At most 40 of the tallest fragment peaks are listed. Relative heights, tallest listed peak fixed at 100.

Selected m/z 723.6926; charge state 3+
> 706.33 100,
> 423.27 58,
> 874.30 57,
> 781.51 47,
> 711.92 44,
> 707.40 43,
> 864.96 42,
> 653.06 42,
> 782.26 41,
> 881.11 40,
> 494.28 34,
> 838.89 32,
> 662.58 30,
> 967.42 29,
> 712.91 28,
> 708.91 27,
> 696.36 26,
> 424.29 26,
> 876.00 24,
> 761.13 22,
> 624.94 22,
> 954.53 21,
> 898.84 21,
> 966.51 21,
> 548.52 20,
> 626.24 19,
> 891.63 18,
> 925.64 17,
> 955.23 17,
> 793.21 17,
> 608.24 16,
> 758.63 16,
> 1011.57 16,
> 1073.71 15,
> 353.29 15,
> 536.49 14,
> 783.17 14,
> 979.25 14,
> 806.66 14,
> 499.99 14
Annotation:
423.27  y3
494.28  y4
966.51  y8
653.06  b11(2+)
838.89  b14(2+)
954.53  y16-H2O(2+)
864.96  b15-H2O(2+)
874.30  b7 or b15(2+)
Ranking:
- [Carbamidomethyl]-ADLEM[Oxidation]QIESLTEELAYLK (confidence 25%)
- ADLE[Carbamidomethyl]M[Oxidation]QIESLTEELAYLK (confidence 5%)
- AD[Carbamidomethyl]LEM[Oxidation]QIESLTEELAYLK (confidence 5%)
Measured neutral mass: 2168.056 Da

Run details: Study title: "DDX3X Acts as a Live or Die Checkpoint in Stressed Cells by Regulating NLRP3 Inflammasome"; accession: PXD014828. The biological source of the sample is Mus musculus. Sample details: material: bone marrow-derived macrophages; extract: antibody immunoprecipitate, in-gel trypsin/LysC digest. enzyme=trypsin. Spectra were acquired on Q Exactive. Expect fragment mass errors of up to 0.5 m/z.